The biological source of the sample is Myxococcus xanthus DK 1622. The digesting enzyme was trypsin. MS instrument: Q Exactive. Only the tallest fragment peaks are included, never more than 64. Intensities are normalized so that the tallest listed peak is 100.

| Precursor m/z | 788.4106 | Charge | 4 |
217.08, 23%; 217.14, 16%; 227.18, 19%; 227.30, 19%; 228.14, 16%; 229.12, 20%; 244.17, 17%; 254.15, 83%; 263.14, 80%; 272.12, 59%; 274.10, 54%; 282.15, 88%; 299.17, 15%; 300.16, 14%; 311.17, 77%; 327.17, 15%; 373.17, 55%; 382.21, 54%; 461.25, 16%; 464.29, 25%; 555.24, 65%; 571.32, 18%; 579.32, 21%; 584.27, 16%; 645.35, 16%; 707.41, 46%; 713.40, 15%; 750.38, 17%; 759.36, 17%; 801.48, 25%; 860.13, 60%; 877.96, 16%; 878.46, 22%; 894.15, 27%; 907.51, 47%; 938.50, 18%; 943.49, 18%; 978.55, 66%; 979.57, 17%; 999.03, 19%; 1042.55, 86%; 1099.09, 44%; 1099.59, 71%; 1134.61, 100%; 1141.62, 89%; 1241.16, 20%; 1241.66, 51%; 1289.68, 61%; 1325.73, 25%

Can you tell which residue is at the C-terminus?
Lysine, symbol K.

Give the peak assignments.
  464.29 y4
  579.32 y5
  707.41 y6
  907.51 y8
  978.55 y9
  1141.62 y10
  571.32 y10^2
  1325.73 y12
  877.96 y16^2
  999.03 y18^2
  1042.55 y19^2
  1099.09 y20^2
  1134.61 y21^2
  1241.16 y23^2
  1289.68 y24^2
  860.13 y24^3
  300.16 b3
  282.15 b3-H2O
  555.24 b6-H2O
  217.08 int DT
  228.14 int AVG
  272.12 int VGD
  274.10 int GDT
  311.17 int PNV
  373.17 int VGDT
  382.21 int PNVA
  878.46 y16^2 M+1
  1099.59 y20^2 M+1
  1241.66 y23^2 M+1

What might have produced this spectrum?
EAVGDTPNVALSEIADKDAIYASIKDFLGK
How sure: 99%
Alternatives: none in contention

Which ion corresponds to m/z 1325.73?
The signal at m/z 1325.73 is annotated y12: the last 12 residues (AIYASIKDFLGK), charge 1+.

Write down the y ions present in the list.
y4, y5, y6, y8, y9, y10, y12, y16, y18, y19, y20, y21, y23 and y24.

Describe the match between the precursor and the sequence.
Theoretical m/z 788.4106; mass error 0.0 ppm.